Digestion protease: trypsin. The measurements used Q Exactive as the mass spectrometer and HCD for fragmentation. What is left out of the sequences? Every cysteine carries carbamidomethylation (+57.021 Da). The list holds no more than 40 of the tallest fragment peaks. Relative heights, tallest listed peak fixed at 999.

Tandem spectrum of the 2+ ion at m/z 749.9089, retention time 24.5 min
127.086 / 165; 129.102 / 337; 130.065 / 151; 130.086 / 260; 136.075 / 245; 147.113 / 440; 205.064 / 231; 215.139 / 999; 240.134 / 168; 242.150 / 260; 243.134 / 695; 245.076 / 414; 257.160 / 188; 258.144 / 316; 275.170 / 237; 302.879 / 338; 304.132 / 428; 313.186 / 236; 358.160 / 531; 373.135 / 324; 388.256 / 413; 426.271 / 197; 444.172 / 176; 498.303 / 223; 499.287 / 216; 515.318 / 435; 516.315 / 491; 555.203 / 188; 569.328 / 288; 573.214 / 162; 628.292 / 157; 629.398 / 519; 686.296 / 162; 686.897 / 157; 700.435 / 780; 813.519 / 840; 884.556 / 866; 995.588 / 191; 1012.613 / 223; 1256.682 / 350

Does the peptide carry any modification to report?
No modification to report.

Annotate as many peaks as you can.
ion	m/z
y1	147.113
y2	275.170
y3	388.256
y4	516.315
y5	629.398
y6	700.435
y7	813.519
y8	884.556
y9	1012.613
y11	1256.682
b2	243.134
b3	358.160
b6	686.296
y1-H2O	129.102
y1-NH3	130.086
y2-H2O	257.160
y2-NH3	258.144
y4-H2O	498.303
y4-NH3	499.287
y9-NH3	995.588
a2	215.139
int LQ	242.150
int ED	245.076
int QAL	313.186
int DEQ	373.135
int LALQ	426.271
int DEQA	444.172

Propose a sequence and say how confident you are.
IEDEQALALQLQK
ID confidence: secure
Other candidates: none in contention

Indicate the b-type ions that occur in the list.
b2, b3 and b6.